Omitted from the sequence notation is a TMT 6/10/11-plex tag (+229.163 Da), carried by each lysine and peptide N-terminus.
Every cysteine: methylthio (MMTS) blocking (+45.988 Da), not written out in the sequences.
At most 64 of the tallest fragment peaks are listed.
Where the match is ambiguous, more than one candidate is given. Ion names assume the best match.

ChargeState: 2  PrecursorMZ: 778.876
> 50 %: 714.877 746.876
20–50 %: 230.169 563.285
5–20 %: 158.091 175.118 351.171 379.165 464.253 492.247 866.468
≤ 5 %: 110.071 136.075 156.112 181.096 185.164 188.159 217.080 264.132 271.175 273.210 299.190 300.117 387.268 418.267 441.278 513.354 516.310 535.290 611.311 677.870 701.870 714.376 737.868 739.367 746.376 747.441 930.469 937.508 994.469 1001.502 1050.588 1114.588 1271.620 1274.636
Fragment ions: 175.118 = y1, 387.268 = y3, 516.310 = y4, 994.469 = y8, 379.165 = b1, 492.247 = b2, 563.285 = b3, 158.091 = y1-NH3, 271.175 = y2-NH3, 930.469 = y8-CH4SO, 1001.502 = y9-CH4SO, 1114.588 = y10-CH4SO, 351.171 = a1, 464.253 = a2, 535.290 = a3, 746.876 = prec-CH4SO^2+, 230.169 = intact tag
Matches:
  CLAPM[Oxidation]M[Oxidation]SEVIR, probability 99%
Calculated monoisotopic mass: 1555.7434 Da
Species: Rattus norvegicus
Order taken from the database: P4-S7, V9-I10

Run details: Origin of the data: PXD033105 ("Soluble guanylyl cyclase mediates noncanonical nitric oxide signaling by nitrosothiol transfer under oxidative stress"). Species listed for the study: Mus musculus and Rattus norvegicus. Proteins were proteolysed with trypsin. The measurements were made on Q Exactive HF.